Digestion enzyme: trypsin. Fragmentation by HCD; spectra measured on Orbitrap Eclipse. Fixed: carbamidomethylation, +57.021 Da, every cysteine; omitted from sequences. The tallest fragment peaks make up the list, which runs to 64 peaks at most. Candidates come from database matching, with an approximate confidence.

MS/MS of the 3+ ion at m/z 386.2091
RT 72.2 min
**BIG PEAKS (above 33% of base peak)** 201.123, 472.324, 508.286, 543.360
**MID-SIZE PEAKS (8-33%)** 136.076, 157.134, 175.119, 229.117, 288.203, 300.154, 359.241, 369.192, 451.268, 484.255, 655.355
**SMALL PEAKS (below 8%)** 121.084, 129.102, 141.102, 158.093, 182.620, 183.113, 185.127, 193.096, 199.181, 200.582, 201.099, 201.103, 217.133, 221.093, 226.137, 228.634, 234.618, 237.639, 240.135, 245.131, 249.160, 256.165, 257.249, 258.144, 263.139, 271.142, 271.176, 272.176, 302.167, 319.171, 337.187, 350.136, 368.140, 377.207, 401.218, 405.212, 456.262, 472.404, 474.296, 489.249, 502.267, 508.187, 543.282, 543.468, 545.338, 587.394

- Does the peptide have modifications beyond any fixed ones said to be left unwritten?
  No, nothing to report.

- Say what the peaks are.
  * 508.286 = y4
* 175.119 = y1
* 288.203 = y2
* 484.255 = b4-H2O
* 136.076 = Imm-Y
* 451.268 = y3
* 655.355 = y5
* 405.212 = b3
* 271.176 = y2-NH3
* 240.135 = b2-H2O
* 502.267 = b4
* 158.093 = y1-NH3
* 226.137 = y3^2
* 258.144 = b2

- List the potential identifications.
    EKFPFGYIR 99%

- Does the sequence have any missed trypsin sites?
  Yes, 1: after K2.

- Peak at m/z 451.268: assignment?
  The peak at m/z 451.268 is assigned to y3, which represents the last 3 residues (YIR), charge 1+.

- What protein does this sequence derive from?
  Leukocyte elastase inhibitor (Serpinb1, G3GWX6), residues 202 to 210.